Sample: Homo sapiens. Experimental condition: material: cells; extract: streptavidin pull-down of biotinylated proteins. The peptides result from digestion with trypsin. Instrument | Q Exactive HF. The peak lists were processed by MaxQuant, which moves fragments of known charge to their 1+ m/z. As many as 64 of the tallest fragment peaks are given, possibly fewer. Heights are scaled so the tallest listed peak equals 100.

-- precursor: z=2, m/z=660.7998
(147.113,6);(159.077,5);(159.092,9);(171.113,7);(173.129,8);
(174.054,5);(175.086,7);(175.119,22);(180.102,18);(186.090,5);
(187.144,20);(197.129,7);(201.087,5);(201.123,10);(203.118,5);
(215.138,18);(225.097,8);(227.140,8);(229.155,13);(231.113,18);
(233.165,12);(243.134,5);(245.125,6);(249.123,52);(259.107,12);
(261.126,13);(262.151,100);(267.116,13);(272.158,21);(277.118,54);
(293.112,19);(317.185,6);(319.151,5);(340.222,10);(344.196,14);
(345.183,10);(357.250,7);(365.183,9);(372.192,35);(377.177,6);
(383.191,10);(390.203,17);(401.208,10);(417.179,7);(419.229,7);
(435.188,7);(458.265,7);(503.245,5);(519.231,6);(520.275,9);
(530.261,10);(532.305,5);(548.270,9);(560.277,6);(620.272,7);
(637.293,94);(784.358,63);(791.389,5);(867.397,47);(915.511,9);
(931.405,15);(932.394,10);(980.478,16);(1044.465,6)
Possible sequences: {"EFIM[Oxidation]FPYDSR": "very high, 99%"}
PTMs: oxidation on M4; Formula: C61H85N13O18S; Intensity explained: 57%; Backbone bonds with an ion: 7 of 9; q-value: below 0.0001; Organism: Homo sapiens; Residues whose order the peaks leave open: E1-F2, P6-Y7
Explained peaks: 175.12 is y1, 245.13 is y2-NH3, 249.12 is a2, 259.11 is b2-H2O, 261.13 is IM[Oxidation] internal, 262.15 is y2, 277.12 is b2, 319.15 is y5++, 372.19 is b3-H2O, 377.18 is y3, 390.20 is b3, 519.23 is b4-H2O, 620.27 is y5-NH3, 637.29 is y5, 784.36 is y6, 867.40 is y7-CH4SO, 931.41 is y7, 980.48 is y8-CH4SO